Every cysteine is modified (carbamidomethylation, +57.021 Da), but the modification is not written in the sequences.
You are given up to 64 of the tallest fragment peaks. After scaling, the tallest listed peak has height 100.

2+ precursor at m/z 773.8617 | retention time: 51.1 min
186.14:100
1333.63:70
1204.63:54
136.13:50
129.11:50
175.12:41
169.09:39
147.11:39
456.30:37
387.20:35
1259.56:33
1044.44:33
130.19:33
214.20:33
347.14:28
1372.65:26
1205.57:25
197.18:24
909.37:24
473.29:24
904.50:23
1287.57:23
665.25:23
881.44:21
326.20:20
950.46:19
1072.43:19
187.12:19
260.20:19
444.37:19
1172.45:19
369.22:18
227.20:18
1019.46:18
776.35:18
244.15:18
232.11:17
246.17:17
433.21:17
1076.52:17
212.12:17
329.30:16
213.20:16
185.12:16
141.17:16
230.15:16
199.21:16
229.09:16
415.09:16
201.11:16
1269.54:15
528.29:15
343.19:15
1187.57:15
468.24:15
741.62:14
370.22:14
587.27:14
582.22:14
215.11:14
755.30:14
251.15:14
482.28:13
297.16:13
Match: NVEGQDMLYQSLK plus a sodium ion in place of a proton (+21.982 Da), site not determined
How sure: probable, 90%
Neutral mass: 1545.709 Da
Peak annotations: 186.14: a2; 1333.63: y11; 1204.63: y10; 136.13: imm. Y; 129.11: y1-H2O; 147.11: y1; 214.20: b2; 347.14: y3; 1372.65: a12; 1205.57: y10 13C; 197.18: b2-NH3; 909.37: b8; 1287.57: b11; 665.25: b6; 881.44: a8; 326.20: b3-NH3; 1072.43: b9; 260.20: y2; 1019.46: y8; 329.30: y3-H2O; 1269.54: b11-H2O; 528.29: b5; 343.19: b3; 1187.57: y10-NH3

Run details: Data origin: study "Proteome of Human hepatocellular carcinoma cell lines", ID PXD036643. The analysed material came from Homo sapiens. Experimental condition: run type: fraction series; strain: HCCLM3; material: cultured cells; health: hepatocellular carcinoma; medium: DMEM with 10% fetal bovine serum; extract: whole-cell lysate tryptic peptides, high-pH reversed-phase fractionated; fraction: 3. Proteins were subjected to digestion with trypsin. Instrument: Q Exactive HF; fragmentation: HCD. Fragment tolerance: 0.5 m/z.